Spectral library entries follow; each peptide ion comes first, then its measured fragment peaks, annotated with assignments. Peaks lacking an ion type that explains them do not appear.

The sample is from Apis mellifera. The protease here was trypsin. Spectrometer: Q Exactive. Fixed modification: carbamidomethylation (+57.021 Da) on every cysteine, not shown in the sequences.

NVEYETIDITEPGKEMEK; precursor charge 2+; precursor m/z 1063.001
129.102|4[y1-18] 136.075|4[immonium Y] 186.124|26[a2]
214.118|34[b2] 265.115|3[internal EY-28] 283.177|10[internal PGK]
293.113|5[internal EY] 330.166|3[internal TID] 343.161|24[b3]
412.220|4[internal EPGK] 506.223|10[b4] 536.238|4[y4]
543.259|3[internal PGKEM] 672.301|17[internal PGKEME] 718.300|4[b6-18]
800.392|3[y7-18] 818.407|100[y7] 831.393|3[b7-18]
929.428|12[y8-18] 947.438|17[y8] 1048.483|24[y9]
1161.569|14[y10] 1276.593|31[y11] 1490.729|22[y13]
How sure: 99%

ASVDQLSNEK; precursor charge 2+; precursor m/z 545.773
129.103|16[y1-18] 130.087|5[y1-17] 147.113|9[y1]
159.077|17[b2] 159.113|21[internal SV-28] 169.097|4[internal SV-18]
187.108|11[internal SV] 202.082|5[internal SN] 215.103|7[internal VD]
240.134|14[b3-18] 244.093|22[internal DQ] 258.144|11[b3]
276.156|8[y2] 343.162|6[internal VDQ] 355.161|4[b4-18]
357.178|6[internal DQL] 373.171|11[b4] 390.198|18[y3]
444.209|5[internal DQLS] 459.221|4[y4-18] 460.204|7[y4-17]
477.230|54[y4] 590.315|38[y5] 700.365|8[y6-18]
701.348|33[b7] 718.372|26[y6] 798.369|5[b8-17]
815.388|7[b8] 816.378|11[y7-17] 833.399|100[y7]
932.469|24[y8] 1019.498|6[y9]
How sure: 99%

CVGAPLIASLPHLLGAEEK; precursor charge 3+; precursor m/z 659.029
129.102|7[y1-18] 133.043|16[a1] 141.102|10[internal AP-28]
147.113|8[y1] 169.098|6[internal AP] 183.149|29[internal PL-28]
201.123|6[internal SL] 211.144|32[internal PL] 232.111|91[a2]
235.119|9[internal PH] 258.144|6[y2-18] 260.106|21[b2]
317.127|51[b3] 324.228|14[internal PLI] 339.204|8[internal GAPL]
388.163|6[b4] 395.264|6[internal APLI] 533.256|12[y5]
646.337|16[y6] 759.425|17[y7] 896.478|11[y8]
993.535|100[y9] 1193.654|26[y11] 1264.692|47[y12]
1377.787|14[y13]
How sure: 99%